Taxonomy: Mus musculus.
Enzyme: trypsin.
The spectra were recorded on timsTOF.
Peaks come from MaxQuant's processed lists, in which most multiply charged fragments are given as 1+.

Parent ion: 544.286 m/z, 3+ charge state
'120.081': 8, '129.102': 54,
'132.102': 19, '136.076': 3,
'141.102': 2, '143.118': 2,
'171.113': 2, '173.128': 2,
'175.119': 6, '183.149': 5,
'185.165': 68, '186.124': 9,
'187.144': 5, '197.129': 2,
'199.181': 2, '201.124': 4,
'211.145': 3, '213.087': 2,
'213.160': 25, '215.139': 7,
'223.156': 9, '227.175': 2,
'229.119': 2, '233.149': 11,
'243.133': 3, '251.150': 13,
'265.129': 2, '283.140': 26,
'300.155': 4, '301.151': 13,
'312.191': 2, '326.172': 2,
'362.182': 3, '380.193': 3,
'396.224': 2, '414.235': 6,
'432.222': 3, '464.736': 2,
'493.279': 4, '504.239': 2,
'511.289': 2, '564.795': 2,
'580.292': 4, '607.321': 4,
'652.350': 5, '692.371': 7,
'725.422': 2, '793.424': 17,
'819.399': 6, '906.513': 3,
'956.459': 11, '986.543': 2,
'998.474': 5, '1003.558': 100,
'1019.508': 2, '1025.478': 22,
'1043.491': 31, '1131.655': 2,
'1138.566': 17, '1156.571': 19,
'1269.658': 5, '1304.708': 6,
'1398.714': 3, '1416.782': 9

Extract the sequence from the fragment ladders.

Neutral mass 1629.836 Da (precursor m/z 544.286, 3+).

y ladder from the C-terminus, baseline water + proton = 19.018:
y1 132.102: +113.084 = L/I
y2 233.149: +101.047 = T
y ion 1138.566: +905.417 = residues left unassigned
What remains between the final y ion and the whole peptide (MH+)? 492.28 = residues left unassigned

b-ion ladder, read starting at the N-terminus, from a single proton (1.007):
b2 251.150: +250.143 = possibly H + L/I
b3 380.193: +129.043 = E
b4 493.279: +113.086 = L/I
b5 607.321: +114.042 = N
b7 819.399: +212.078 = possibly D + P
b8 956.459: +137.060 = H
b9 1043.491: +87.032 = S
b10 1156.571: +113.080 = L/I
b11 1269.658: +113.087 = L/I
From the end of the b ladder to the whole peptide (MH+, less water): 343.17 = residues left unassigned

Across the two ladders, b 1269.658 to the complement of y 233.149: 129.04 = E

Result: {250.143}ELN{212.078}HSLLETL, incomplete where a mass is shown. L is written for L/I.

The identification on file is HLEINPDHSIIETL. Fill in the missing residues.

250.143 = HL (calculated 250.143)
212.078 = PD (calculated 212.080)
The peptide's calculated mass is 1629.836 Da.

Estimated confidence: very high
Matched peaks:
y1 132.102
y2-H2O 215.139
a2 223.156
y2 233.149
b2 251.150
b3-H2O 362.182
b3 380.193
b4 493.279
b5 607.321
b7 819.399
b8 956.459
b9-H2O 1025.478
b9 1043.491
y10 1138.566
b10 1156.571
b11 1269.658